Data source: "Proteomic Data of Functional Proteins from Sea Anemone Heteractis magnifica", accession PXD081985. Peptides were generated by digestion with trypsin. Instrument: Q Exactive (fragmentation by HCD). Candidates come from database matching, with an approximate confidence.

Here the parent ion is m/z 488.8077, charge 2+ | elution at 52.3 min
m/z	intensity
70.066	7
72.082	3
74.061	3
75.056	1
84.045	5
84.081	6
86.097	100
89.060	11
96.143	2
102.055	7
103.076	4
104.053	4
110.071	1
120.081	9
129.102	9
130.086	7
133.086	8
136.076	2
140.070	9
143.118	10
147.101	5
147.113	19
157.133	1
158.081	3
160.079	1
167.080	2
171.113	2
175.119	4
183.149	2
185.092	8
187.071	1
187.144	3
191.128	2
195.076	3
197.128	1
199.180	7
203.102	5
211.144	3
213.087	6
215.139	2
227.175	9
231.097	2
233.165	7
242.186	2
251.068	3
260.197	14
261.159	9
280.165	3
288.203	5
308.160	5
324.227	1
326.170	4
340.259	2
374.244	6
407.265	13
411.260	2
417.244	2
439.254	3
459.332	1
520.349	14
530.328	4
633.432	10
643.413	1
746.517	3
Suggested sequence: ETLILFLK
Posterior probability: 50%
Alternative assignments: ETLLLFLK - 50%
Leucine and isoleucine cannot be told apart here.
Precursor neutral mass: 975.601 Da
Annotated peaks under the best match: 74.061 Imm-T | 84.045 Imm-E-H2O | 84.081 Imm-K-NH3 | 86.097 Imm-L/I | 102.055 a1 | 120.081 Imm-F | 129.102 y1-H2O | 130.086 y1-NH3 | 147.113 y1 | 187.144 internal TL-CO | 197.128 internal TL-H2O | 199.180 internal LI-CO | 203.102 a2 | 213.087 b2-H2O | 215.139 internal TL | 227.175 internal LI | 231.097 b2 | 233.165 internal LF-CO | 242.186 y2-H2O | 260.197 y2 | 261.159 internal LF | 326.170 b3-H2O | 340.259 internal LIL | 374.244 internal ILF | 407.265 y3 | 439.254 b4-H2O | 520.349 y4 | 633.432 y5 | 746.517 y6